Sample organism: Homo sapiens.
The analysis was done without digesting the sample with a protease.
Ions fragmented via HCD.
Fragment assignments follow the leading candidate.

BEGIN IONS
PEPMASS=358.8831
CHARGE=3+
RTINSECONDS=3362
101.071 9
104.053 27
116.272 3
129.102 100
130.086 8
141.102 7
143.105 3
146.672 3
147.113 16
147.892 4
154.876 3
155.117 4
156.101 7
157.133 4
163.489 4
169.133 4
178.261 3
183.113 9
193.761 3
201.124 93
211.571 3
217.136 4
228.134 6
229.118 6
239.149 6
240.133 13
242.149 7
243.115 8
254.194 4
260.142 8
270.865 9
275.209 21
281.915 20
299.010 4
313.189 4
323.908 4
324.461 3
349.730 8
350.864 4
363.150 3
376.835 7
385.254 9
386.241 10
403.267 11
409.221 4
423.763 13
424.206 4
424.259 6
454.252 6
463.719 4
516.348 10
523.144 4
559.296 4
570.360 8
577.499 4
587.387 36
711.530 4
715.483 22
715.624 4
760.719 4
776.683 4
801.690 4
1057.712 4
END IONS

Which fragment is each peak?
y1 = 147.11, y2 = 275.21, y3 = 403.27, y4 = 516.35, y5 = 587.39, y6 = 715.48, y7++ = 423.76, b2 = 229.12, b5 = 559.30, y1-H2O = 129.10, y1-NH3 = 130.09, y3-H2O = 385.25, y3-NH3 = 386.24, y5-NH3 = 570.36, y6-NH3++ = 349.73, a2 = 201.12, int. LQ = 242.15, int. MK = 260.14, int. ALQ = 313.19, imm Q = 101.07, imm M = 104.05

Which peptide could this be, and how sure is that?
DLMKALQKK
Match probability: 99%